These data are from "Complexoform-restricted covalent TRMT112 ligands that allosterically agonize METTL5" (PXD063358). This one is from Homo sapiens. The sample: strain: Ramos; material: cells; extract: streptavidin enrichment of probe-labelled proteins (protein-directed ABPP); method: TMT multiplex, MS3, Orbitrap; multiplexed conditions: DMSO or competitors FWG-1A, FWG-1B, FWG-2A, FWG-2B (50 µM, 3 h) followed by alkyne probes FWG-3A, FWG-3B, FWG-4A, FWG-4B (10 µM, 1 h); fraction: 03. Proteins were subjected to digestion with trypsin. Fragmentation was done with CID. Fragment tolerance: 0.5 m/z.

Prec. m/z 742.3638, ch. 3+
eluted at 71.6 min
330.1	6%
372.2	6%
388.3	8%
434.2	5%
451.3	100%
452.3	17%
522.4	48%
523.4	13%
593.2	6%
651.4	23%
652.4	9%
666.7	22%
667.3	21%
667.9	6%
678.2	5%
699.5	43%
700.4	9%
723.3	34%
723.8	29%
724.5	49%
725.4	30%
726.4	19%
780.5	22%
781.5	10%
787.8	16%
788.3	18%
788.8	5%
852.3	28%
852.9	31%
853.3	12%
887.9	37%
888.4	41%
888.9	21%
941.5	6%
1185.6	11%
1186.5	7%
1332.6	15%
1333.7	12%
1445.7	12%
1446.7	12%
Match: [+304.2071]-EGSM[+15.9949]SEDEFIEEAK[+304.2071]
Confidence: confident
Modifications: a TMTpro tag on the N-terminus, oxidation on M4 and a TMTpro tag on K14
Calculated mass: 2224.0702 Da
Precursor error: -0.3 ppm
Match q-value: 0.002
From protein: Tyrosine-protein kinase BTK (BTK, Q06187)
Residues: 434-447
Measured neutral mass: 2224.070 Da
Order not shown by the fragments: G2-E6, D7-E8
Peak assignments: y1 = 451.3 | y2 = 522.4 | y3 = 651.4 | y4 = 780.5 | b1 = 434.2 | b6 = 941.5 | b8 = 1185.6 | b8(2+) = 593.2 | b9 = 1332.6 | b9(2+) = 666.7 | b10 = 1445.7 | b10(2+) = 723.3 | b11(2+) = 788.3 | b12(2+) = 852.3 | b13(2+) = 887.9 | y1 iso1 = 452.3 | y2 iso1 = 523.4 | y3 iso1 = 652.4 | y4 iso1 = 781.5 | b8 iso1 = 1186.5 | b9 iso1 = 1333.7 | b10 iso1 = 1446.7